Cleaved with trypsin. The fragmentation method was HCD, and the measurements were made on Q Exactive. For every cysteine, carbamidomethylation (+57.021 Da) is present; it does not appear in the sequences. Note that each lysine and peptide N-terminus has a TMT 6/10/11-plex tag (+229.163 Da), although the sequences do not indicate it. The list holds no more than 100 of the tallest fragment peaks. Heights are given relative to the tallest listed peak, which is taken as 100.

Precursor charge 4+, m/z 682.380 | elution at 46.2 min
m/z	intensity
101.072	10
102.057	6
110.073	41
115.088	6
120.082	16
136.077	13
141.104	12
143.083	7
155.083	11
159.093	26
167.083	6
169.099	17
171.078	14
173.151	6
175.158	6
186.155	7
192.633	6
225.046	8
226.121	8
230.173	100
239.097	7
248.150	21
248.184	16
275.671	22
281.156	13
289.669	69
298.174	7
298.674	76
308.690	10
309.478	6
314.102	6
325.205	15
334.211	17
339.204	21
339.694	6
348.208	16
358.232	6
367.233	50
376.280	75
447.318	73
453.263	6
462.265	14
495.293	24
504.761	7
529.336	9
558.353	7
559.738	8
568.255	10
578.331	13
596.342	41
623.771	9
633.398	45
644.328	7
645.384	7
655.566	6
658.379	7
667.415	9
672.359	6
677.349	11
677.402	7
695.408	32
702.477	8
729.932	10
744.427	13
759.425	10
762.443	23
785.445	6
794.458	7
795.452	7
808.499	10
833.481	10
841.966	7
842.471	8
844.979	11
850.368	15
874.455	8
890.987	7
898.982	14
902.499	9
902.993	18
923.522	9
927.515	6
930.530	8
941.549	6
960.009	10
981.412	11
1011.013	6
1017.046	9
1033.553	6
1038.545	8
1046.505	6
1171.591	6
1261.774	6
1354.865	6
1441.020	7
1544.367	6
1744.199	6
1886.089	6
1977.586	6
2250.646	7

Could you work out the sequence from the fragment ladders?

Neutral precursor mass: 2725.491 Da, from m/z 682.380 at charge 4+.

Take water plus a proton (19.018) as the start and read the y series from the C-terminus:
y1 376.280: +357.262 = K(+229.16)
y2 447.318: +71.038 = A
y3 633.398: +186.080 = W
y4 762.443: +129.045 = E
y5 833.481: +71.038 = A
y6 930.530: +97.049 = P
Beyond the last y ion, up to the whole peptide (MH+): 1795.97 = an unread stretch

b fragments, read from the N-terminus, starting with one proton (1.007):
b1 367.233: +366.226 = H with the terminal +229.16
b2 495.293: +128.060 = Q
b3 596.342: +101.049 = T
b4 695.408: +99.066 = V
b5 808.499: +113.091 = L/I
b6 923.522: +115.023 = D
b7 1038.545: +115.023 = a gap consistent with D

From b 1038.545, y 930.530 and the neutral mass: 758.43 = an unread stretch

Putting the steps together: HQTVLD[115.023][758.43]PAEWAK. This is not a full sequence. Leu and Ile weigh the same, so both are written L.

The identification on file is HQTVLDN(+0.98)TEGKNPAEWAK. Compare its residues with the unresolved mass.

N(+0.98) accounts for the 115.023 gap (calc. 115.027).
TEGK(+229.16)N accounts for the 758.43 gap (calc. 758.413).
Peptide mass: 2725.464 Da (calculated).

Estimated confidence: 99%
Fragment assignments: {"y1+ +K": 376.28, "y2+ +A": 447.32, "y3+ +W": 633.40, "y4+ +E": 762.44, "y5+ +A": 833.48, "y6+ +P": 930.53, "y9++ +GKN": 729.93, "y10++ +E": 794.46, "y11++ +T": 844.98, "y12++ +N(+0.98)": 902.50, "y13++ +D": 960.01, "b1+ +H": 367.23, "b2+ +Q": 495.29, "b2++": 248.15, "b3+ +T": 596.34, "b3++": 298.67, "b4+ +V": 695.41, "b4++": 348.21, "b5+ +L": 808.50, "b6+ +D": 923.52, "b6++": 462.27, "b7+ +N(+0.98)": 1038.55, "b11++": 841.97, "b12++ +N": 898.98, "y3-NH3++": 308.69, "y4-H2O+": 744.43, "y10-H2O++": 785.45, "b3-H2O+": 578.33, "b3-H2O++": 289.67, "b4-H2O+": 677.40, "b4-H2O++": 339.20, "b4-NH3++": 339.69, "b6-H2O++": 453.26, "a4+": 667.42, "int(PA-CO)": 141.10, "int(PA)": 169.10, "int(GKN)": 529.34, "int(TEGK)": 645.38, "int(EGKN)": 658.38, "Imm-Q": 101.07, "Imm-E": 102.06, "Imm-H": 110.07, "Imm-W": 159.09, "whole tag": 230.17, "b11++ isotope": 842.47}